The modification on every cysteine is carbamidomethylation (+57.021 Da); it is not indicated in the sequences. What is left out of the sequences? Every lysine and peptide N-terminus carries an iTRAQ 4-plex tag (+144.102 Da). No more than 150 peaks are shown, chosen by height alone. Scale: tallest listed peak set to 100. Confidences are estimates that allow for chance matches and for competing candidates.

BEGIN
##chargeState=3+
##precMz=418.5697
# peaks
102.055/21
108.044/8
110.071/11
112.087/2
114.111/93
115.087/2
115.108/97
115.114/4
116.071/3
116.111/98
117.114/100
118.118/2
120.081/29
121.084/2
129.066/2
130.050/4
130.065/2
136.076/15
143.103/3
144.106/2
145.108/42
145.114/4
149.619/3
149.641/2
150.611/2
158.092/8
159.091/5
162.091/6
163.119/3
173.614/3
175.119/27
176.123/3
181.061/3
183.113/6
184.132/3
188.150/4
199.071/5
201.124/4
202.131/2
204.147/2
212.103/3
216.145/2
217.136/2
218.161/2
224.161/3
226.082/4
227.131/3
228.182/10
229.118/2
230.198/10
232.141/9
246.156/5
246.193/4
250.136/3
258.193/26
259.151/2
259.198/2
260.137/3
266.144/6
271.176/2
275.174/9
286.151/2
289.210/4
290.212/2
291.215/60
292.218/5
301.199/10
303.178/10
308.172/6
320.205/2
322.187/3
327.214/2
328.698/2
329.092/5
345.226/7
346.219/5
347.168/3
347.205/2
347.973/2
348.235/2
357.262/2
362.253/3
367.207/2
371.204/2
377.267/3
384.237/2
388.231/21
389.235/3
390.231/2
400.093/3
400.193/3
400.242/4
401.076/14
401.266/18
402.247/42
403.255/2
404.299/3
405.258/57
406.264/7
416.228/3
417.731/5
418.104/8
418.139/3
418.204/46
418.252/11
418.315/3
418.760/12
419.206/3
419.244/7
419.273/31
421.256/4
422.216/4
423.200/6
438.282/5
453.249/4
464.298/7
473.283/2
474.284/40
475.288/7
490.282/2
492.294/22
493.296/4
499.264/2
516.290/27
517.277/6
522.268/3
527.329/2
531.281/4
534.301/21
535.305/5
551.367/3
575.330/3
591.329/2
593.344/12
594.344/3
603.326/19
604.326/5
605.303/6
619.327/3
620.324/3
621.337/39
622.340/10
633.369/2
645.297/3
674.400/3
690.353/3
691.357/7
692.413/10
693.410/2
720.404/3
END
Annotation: 102.055 imm E; 114.111 reporter ion; 115.108 reporter ion; 115.114 reporter ion; 116.111 reporter ion; 117.114 reporter ion; 118.118 reporter ion M+1; 120.081 imm F; 121.084 imm F M+1; 145.108 cleaved tag; 201.124 int. EV-CO; 229.118 int. EV; 230.198 a1; 258.193 b1; 259.198 b1 M+1; 291.215 y1; 292.218 y1 M+1; 377.267 a2; 388.231 y2-NH3; 389.235 y2-NH3 M+1; 405.258 b2; 406.264 b2 M+1; 464.298 a3; 474.284 b3-H2O; 475.288 b3-H2O M+1; 492.294 b3; 493.296 b3 M+1; 516.290 y3-H2O; 517.277 y3-NH3; 534.301 y3; 535.305 y3 M+1; 593.344 a4; 594.344 a4 M+1; 603.326 b4-H2O; 604.326 b4-H2O M+1; 621.337 b4; 622.340 b4 M+1; 633.369 y4; 692.413 a5; 693.410 a5 M+1; 720.404 b5
Ranking:
1) LFSEVENK 98%
Modified residues: only the fixed ones | Formula: C51[13C]6H92N12[15N]2O17 | Precursor error: -2.7 ppm | Explained intensity: 61% | Backbone bonds with an ion: 6 of 7 | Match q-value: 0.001 | From protein: Insulin-degrading enzyme (Ide, Q9JHR7) | Precursor neutral mass: 1252.687 Da | Order not shown by the fragments: E6-N7

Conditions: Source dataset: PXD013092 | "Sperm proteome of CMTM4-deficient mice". organism=Mus musculus. Digested with trypsin. Note that the instrument was Q Exactive.